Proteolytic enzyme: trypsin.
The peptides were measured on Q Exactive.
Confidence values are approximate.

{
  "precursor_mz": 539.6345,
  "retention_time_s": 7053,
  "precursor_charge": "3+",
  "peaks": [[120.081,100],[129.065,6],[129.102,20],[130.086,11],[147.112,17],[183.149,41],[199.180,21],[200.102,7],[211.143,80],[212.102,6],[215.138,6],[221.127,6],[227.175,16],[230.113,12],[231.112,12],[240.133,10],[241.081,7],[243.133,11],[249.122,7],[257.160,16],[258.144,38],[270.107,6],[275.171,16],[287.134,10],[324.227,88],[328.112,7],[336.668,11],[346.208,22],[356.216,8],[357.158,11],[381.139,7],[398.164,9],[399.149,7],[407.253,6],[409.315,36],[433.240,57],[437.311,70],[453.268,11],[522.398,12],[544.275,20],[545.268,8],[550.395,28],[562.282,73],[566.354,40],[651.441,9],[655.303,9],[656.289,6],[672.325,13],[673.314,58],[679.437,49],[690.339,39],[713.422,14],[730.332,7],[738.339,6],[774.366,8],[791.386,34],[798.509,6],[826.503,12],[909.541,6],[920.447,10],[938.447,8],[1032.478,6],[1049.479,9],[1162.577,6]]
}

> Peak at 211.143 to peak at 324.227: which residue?
A residue mass of 113.084, that of leucine or isoleucine (L/I), matches the observed gap of 113.084.

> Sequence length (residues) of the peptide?
It contains 14 residues.

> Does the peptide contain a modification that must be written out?
No modifications to list.

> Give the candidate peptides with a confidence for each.
LPLIIEFTQESAQK (98%)

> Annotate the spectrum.
147.112 is y1, 275.171 is y2, 346.208 is y3, 433.240 is y4, 562.282 is y5, 690.339 is y6, 791.386 is y7, 938.447 is y8, 211.143 is b2, 324.227 is b3, 437.311 is b4, 550.395 is b5, 679.437 is b6, 826.503 is b7, 129.102 is y1-18, 130.086 is y1-17, 257.160 is y2-18, 258.144 is y2-17, 544.275 is y5-18, 672.325 is y6-18, 673.314 is y6-17, 336.668 is y6-18^2+, 774.366 is y7-17, 920.447 is y8-18, 1049.479 is y9-18, 1162.577 is y10-18, 909.541 is b8-18, 183.149 is a2, 409.315 is a4, 522.398 is a5, 651.441 is a6, 798.509 is a7, 199.180 is internal-LI-28, 200.102 is internal-AQ, 212.102 is internal-TQ-18, 215.138 is internal-IE-28, 221.127 is internal-FT-28, 227.175 is internal-LI, 230.113 is internal-TQ, 231.112 is internal-FT-18, 243.133 is internal-IE, 249.122 is internal-FT, 287.134 is internal-SAQ, 356.216 is internal-IIE, 566.354 is internal-PLIIE, 713.422 is internal-PLIIEF, 120.081 is immonium F